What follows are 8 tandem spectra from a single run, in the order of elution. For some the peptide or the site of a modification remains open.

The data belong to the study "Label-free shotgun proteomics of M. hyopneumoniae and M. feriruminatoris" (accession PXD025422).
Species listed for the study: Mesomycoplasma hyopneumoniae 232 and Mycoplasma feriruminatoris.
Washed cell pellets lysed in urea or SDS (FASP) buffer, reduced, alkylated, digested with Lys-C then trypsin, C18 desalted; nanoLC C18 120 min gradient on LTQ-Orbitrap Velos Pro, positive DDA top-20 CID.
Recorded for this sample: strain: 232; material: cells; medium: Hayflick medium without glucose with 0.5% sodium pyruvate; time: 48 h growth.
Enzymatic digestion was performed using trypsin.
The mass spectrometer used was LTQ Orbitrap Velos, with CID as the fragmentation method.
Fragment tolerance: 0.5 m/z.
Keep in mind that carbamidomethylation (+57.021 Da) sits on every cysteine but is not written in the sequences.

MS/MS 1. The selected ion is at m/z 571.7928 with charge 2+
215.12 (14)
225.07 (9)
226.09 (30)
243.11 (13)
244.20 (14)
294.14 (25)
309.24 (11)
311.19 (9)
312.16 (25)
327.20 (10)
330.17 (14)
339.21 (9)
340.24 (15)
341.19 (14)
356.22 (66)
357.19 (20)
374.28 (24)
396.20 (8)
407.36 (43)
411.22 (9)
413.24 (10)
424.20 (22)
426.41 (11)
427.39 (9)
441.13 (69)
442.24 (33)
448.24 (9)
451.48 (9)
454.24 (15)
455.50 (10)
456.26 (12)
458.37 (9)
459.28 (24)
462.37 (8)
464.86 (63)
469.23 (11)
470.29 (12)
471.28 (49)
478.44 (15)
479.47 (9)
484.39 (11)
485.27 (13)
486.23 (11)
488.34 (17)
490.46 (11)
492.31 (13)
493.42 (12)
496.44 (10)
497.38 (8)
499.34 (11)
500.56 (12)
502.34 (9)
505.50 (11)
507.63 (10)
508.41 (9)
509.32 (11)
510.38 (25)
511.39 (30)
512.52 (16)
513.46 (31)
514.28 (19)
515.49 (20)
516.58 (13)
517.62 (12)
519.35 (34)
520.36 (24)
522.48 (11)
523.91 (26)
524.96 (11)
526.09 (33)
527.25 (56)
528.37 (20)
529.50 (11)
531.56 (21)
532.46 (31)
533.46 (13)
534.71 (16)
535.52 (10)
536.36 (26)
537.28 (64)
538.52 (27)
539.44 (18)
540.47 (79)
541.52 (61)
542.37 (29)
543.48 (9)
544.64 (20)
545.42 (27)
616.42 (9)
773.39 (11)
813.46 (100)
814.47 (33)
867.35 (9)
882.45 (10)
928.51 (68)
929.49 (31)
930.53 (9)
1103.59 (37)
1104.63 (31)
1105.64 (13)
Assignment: LTDPNNNLNK
Probability: 0.95
PTMs: none; Bonds covered: 6 of 9; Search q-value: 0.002
Explained peaks:
b(2): 215.12
y(2)-NH3: 244.20
b(3)-H2O: 312.16
b(3): 330.17
y(3)-H2O: 356.22
y(3)-H2O isotope: 357.19
y(3): 374.28
y(7)++: 407.36
y(8)++: 464.86
y(4)-H2O: 470.29
y(4): 488.34
y(9)++: 515.49
y(7): 813.46
y(7) isotope: 814.47
b(8): 882.45
y(8): 928.51
y(8) isotope: 929.49

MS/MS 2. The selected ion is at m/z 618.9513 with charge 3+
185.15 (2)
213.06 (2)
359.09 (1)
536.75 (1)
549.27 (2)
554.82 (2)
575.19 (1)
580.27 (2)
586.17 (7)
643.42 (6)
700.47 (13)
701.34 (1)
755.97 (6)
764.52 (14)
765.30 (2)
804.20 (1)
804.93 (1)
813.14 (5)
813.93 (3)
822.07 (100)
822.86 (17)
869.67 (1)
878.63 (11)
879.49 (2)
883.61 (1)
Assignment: VLDQNSTSEYEEERR
Probability: 0.90
PTMs: none; Bonds covered: 5 of 14; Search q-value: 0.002
Explained peaks:
y(14)+++: 586.17
y(10)++: 643.42
y(11)++: 700.47
y(12)++: 764.52
y(13)++: 822.07
y(14)++: 878.63

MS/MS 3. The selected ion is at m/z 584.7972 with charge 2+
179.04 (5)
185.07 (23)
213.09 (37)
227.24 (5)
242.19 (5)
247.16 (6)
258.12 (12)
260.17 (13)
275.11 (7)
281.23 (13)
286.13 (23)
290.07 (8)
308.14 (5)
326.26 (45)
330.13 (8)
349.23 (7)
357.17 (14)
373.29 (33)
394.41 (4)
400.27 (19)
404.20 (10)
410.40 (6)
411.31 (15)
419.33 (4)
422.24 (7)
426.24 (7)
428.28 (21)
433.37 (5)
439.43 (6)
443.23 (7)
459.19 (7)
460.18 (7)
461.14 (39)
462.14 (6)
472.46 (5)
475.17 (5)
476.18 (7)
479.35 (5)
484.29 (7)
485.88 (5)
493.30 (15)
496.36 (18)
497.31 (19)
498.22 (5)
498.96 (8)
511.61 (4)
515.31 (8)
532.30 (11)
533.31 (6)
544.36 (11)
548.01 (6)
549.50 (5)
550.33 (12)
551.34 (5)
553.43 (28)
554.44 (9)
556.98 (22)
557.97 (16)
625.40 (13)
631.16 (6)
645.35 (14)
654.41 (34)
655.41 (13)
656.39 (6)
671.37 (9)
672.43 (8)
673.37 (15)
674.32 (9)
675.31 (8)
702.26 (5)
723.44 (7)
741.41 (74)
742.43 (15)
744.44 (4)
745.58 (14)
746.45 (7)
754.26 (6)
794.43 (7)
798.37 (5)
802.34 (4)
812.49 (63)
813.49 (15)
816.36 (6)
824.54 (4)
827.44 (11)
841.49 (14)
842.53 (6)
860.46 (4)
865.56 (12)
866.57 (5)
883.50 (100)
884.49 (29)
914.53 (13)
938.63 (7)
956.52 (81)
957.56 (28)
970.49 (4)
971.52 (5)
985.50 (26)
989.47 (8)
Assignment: DGIAASASFTTK
Probability: 0.98
PTMs: none; Bonds covered: 6 of 11; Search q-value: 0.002
Explained peaks:
a(3): 258.12
b(3): 286.13
y(3): 349.23
b(4): 357.17
a(5): 400.27
b(5): 428.28
y(4)-NH3: 479.35
y(4): 496.36
b(6)-H2O: 497.31
b(6)-H2O isotope: 498.22
b(6): 515.31
a(8): 645.35
y(6): 654.41
b(8): 673.37
y(7)-H2O: 723.44
y(7): 741.41
y(7) isotope: 742.43
y(8)-H2O: 794.43
b(9)-H2O: 802.34
y(8): 812.49
y(8) isotope: 813.49
y(9): 883.50
y(9) isotope: 884.49

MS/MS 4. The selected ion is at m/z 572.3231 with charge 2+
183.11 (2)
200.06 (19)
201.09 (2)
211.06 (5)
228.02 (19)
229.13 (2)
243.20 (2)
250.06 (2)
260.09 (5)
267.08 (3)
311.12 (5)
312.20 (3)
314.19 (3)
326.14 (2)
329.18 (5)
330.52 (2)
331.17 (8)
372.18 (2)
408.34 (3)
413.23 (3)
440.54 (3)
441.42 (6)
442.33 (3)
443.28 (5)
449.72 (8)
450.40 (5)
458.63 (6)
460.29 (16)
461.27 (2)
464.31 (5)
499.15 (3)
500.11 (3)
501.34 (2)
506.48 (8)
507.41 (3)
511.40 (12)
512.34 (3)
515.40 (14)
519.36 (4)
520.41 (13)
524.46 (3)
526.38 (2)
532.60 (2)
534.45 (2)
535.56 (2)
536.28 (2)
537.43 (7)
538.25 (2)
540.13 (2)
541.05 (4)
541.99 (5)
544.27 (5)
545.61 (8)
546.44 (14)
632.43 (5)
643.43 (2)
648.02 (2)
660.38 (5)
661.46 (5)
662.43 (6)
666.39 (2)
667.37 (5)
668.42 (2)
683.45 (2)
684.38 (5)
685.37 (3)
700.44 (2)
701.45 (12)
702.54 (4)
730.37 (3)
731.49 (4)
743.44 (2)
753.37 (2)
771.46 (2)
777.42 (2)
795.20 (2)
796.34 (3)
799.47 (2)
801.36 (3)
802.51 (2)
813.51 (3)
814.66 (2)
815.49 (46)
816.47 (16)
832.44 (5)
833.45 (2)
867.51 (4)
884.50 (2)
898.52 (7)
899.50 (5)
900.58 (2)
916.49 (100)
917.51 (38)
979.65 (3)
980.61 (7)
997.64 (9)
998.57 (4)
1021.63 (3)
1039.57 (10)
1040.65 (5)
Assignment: NLTNQIEALK
Probability: 0.99
PTMs: none; Bonds covered: 8 of 9; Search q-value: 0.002
Explained peaks:
a(2): 200.06
b(2)-NH3: 211.06
b(2): 228.02
y(2)-NH3: 243.20
b(3)-H2O: 311.12
y(3)-NH3: 314.19
b(3): 329.18
y(3): 331.17
y(8)-H2O++: 449.72
y(4): 460.29
y(4) isotope: 461.27
y(9)++: 515.40
b(6)-H2O: 666.39
b(6)-NH3: 667.37
b(6)-NH3 isotope: 668.42
y(6)-H2O: 683.45
y(6): 701.45
y(6) isotope: 702.54
b(7): 813.51
b(7) isotope: 814.66
y(7): 815.49
y(7) isotope: 816.47
b(8)-NH3: 867.51
b(8): 884.50
y(8)-H2O: 898.52
y(8): 916.49
y(8) isotope: 917.51
b(9): 997.64
b(9) isotope: 998.57

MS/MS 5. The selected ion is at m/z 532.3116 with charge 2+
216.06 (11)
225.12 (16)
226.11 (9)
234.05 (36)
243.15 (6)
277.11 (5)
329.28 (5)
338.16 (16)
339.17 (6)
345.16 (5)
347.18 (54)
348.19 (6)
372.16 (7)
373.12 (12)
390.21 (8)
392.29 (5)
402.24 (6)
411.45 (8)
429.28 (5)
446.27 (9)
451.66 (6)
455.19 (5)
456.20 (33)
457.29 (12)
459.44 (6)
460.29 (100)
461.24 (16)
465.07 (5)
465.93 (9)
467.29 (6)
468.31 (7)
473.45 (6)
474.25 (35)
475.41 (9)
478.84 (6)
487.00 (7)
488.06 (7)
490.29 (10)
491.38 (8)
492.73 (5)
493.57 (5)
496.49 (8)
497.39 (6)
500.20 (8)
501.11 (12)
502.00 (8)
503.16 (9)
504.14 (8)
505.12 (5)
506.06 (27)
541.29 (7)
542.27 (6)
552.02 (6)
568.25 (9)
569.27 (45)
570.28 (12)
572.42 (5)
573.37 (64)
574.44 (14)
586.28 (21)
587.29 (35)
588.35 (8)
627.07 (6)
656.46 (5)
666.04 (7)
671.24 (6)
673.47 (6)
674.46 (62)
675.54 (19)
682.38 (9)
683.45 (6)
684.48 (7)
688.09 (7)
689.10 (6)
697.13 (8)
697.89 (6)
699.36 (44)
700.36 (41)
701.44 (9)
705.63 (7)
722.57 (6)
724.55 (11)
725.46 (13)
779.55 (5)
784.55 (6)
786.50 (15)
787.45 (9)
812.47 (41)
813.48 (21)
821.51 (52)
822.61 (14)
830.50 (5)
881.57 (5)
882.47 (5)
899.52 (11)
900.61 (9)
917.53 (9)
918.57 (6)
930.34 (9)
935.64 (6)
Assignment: QNFTLLLSK
Probability: 0.99
PTMs: none; Bonds covered: 7 of 8; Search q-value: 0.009
Explained peaks:
y(2)-H2O: 216.06
b(2)-H2O: 225.12
y(2): 234.05
b(2): 243.15
y(3): 347.18
b(3)-H2O: 372.16
b(3)-NH3: 373.12
b(3): 390.21
y(7)++: 411.45
y(4): 460.29
y(4) isotope: 461.24
y(5): 573.37
y(5) isotope: 574.44
b(5)-H2O: 586.28
b(5)-NH3: 587.29
b(5)-NH3 isotope: 588.35
y(6)-H2O: 656.46
y(6): 674.46
y(6) isotope: 675.54
b(6)-H2O: 699.36
b(7)-H2O: 812.47
y(7): 821.51
y(7) isotope: 822.61
b(7): 830.50
b(8)-H2O: 899.52
b(8): 917.53

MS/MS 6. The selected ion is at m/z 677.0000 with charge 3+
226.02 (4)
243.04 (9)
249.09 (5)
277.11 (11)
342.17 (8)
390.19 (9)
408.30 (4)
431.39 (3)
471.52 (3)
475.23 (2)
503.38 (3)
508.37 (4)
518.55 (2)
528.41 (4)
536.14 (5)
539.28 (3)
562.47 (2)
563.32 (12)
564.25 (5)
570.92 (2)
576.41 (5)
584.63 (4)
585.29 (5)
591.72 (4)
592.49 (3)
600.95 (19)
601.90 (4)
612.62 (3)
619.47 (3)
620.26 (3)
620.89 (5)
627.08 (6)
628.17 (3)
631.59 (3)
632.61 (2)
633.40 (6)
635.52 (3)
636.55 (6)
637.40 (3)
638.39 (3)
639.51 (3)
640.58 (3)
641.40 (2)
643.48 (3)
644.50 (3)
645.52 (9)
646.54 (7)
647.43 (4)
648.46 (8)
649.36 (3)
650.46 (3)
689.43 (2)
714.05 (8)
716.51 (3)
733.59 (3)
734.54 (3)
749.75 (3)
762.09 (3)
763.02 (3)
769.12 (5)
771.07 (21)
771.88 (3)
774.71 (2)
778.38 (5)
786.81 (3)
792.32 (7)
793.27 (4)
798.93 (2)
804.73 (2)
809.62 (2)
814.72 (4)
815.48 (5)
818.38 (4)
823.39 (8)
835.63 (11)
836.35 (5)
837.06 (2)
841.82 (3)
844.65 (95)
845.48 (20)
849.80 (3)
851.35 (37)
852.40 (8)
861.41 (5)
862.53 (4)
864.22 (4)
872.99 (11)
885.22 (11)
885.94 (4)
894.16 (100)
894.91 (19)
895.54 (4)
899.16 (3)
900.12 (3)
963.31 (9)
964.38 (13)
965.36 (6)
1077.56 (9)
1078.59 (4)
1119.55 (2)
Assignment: no reliable match

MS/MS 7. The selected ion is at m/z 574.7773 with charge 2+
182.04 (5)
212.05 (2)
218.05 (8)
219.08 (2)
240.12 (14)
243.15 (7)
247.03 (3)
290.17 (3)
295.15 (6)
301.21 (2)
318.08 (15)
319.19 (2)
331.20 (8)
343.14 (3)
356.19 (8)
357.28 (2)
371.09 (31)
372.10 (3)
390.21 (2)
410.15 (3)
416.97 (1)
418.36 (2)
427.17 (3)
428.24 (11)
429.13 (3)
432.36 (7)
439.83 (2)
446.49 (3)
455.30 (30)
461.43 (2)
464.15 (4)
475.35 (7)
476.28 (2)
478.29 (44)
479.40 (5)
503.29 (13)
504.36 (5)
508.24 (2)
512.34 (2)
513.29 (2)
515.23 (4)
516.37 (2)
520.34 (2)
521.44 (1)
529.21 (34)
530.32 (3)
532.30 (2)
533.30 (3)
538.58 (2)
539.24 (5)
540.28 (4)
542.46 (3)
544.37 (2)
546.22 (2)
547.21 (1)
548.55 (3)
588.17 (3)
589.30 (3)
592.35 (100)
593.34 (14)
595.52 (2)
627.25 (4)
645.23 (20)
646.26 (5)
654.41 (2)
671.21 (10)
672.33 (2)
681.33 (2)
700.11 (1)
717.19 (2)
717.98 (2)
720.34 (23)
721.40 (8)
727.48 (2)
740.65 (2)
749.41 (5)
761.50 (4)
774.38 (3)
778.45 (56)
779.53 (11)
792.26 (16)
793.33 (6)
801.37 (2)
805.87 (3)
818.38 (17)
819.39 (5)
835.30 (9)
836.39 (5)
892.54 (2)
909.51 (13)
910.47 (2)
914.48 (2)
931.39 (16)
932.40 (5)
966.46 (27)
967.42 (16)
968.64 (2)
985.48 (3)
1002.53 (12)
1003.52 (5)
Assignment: [-17.0265]-QQMWNFLAK
Probability: 0.90
PTMs: cyclisation to pyroglutamate on the N-terminus; Bonds covered: 7 of 8; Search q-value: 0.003
Explained peaks:
y(2): 218.05
b(2): 240.12
y(3): 331.20
a(3): 343.14
b(3): 371.09
b(3) isotope: 372.10
y(7)++: 455.30
y(4): 478.29
y(4) isotope: 479.40
a(4): 529.21
b(4)-H2O: 539.24
y(5): 592.35
y(5) isotope: 593.34
b(5): 671.21
b(5) isotope: 672.33
y(6)-NH3: 761.50
y(6): 778.45
y(6) isotope: 779.53
b(6)-NH3: 801.37
b(6): 818.38
b(6) isotope: 819.39
y(7)-NH3: 892.54
y(7): 909.51
y(7) isotope: 910.47
b(7)-NH3: 914.48
b(7): 931.39
b(7) isotope: 932.40
b(8)-NH3: 985.48
b(8): 1002.53
b(8) isotope: 1003.52

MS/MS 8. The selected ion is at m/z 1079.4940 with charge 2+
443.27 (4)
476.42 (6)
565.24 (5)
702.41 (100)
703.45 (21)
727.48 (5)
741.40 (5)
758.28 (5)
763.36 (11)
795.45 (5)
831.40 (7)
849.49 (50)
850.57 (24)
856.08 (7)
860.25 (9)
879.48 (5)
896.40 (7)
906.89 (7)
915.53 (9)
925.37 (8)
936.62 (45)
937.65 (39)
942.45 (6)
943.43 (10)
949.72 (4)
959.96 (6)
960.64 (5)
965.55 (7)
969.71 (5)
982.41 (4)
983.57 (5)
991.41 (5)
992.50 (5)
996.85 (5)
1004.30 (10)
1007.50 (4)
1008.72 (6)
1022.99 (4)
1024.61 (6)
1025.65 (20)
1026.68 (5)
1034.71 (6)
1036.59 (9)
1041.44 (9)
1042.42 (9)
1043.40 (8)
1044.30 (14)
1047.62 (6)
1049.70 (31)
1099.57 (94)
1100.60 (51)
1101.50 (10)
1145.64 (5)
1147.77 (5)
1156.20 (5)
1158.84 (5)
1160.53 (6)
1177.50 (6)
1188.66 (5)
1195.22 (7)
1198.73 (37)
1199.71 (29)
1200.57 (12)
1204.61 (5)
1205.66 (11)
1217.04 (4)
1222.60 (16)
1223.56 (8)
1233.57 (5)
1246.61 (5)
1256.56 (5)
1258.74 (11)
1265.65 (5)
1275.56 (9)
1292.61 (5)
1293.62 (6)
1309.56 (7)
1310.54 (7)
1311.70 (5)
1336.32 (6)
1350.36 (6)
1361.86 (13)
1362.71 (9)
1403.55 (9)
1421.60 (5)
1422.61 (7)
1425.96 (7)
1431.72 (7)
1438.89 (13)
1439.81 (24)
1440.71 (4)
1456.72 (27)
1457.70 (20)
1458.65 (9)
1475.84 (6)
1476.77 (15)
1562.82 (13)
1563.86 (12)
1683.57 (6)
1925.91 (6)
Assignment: ADDFFSNYVYSFPESLTR
Probability: 0.99
PTMs: none; Bonds covered: 10 of 17; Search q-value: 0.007
Explained peaks:
y(4): 476.42
y(6): 702.41
y(6) isotope: 703.45
y(7): 849.49
y(7) isotope: 850.57
y(8): 936.62
b(8)-H2O: 942.45
b(8)-NH3: 943.43
b(9)-H2O: 1041.44
b(9)-NH3: 1042.42
y(17)++: 1044.30
y(9): 1099.57
y(9) isotope: 1100.60
y(10): 1198.73
y(10) isotope: 1199.71
b(10)-H2O: 1204.61
b(10)-NH3: 1205.66
b(10): 1222.60
b(10) isotope: 1223.56
b(11)-NH3: 1292.61
b(11): 1309.56
b(11) isotope: 1310.54
y(11): 1361.86
y(11) isotope: 1362.71
b(12): 1456.72
b(12) isotope: 1457.70
y(12): 1475.84
y(13): 1562.82
y(13) isotope: 1563.86